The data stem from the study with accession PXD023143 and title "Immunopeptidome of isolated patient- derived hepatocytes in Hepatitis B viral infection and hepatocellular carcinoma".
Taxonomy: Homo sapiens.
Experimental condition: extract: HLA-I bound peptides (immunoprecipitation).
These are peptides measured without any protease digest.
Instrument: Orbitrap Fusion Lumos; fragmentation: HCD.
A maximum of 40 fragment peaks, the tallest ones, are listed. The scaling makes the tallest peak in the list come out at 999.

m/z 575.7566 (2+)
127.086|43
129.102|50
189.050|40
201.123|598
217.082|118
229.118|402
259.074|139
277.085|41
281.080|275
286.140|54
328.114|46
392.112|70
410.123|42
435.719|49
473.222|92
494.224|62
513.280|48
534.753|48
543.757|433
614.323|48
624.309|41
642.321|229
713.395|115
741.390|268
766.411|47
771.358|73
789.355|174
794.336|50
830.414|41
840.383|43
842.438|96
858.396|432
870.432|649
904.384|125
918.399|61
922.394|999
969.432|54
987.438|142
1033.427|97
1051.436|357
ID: VEGAREVEM[Oxidation]D 99%
Chemical formula: C45H75N13O20S | Precursor error: +1.3 ppm | Intensity explained: 87% | Protein match: Carbamoyl-phosphate synthase [ammonia], mitochondrial (CPS1, P31327) | Observed mass: 1149.499 Da | Order not fixed by the main ion series: M9-D10
Interpreted peaks:
- 281.080: y2
- 410.123: y3
- 794.336: y6
- 922.394: y8
- 1051.436: y9
- 229.118: b2
- 286.140: b3
- 513.280: b5
- 642.321: b6
- 741.390: b7
- 870.432: b8
- 435.719: b8++
- 217.082: y2-CH4SO
- 392.112: y3-H2O
- 858.396: y8-CH4SO
- 904.384: y8-H2O
- 987.438: y9-CH4SO
- 1033.427: y9-H2O
- 624.309: b6-H2O
- 201.123: a2
- 614.323: a6
- 713.395: a7
- 842.438: a8
- 543.757: parent-CH4SO++
- 259.074: EM[Oxidation]-H2O internal
- 277.085: EM[Oxidation] internal